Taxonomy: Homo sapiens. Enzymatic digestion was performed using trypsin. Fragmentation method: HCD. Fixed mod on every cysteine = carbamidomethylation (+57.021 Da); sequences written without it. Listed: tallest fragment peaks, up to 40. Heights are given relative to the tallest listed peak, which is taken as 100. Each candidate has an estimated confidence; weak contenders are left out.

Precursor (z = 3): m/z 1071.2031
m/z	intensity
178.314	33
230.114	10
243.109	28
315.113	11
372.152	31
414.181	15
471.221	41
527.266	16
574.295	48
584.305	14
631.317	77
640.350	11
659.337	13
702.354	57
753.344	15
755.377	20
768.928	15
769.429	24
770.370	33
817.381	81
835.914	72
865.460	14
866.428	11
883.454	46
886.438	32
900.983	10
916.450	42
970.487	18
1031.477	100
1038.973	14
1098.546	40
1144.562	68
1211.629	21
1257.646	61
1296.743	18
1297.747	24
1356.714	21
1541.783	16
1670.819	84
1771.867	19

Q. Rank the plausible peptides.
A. {"NQEVIDAISGAITQTPGCVLLDVDAGPSTNR": "99%"}

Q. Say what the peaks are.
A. {"y10": 1031.477, "y16": 1670.819, "y8": 817.381, "y6": 631.317, "y16 2+": 835.914, "y11": 1144.562, "y12": 1257.646, "y7": 702.354, "y5": 574.295, "b8": 883.454, "y9": 916.450, "b4": 471.221, "b11": 1098.546, "b7": 770.370, "y17 2+": 886.438, "b3": 372.152, "b2": 243.109, "b12": 1211.629, "y13": 1356.714, "y17": 1771.867, "b9": 970.487, "b15": 1541.783, "internal PGCVL": 527.266, "internal PGCV": 414.181, "b7-NH3": 753.344, "b5": 584.305, "internal PGC": 315.113, "b8-NH3": 866.428, "internal PGCVLL": 640.350, "internal TQ": 230.114}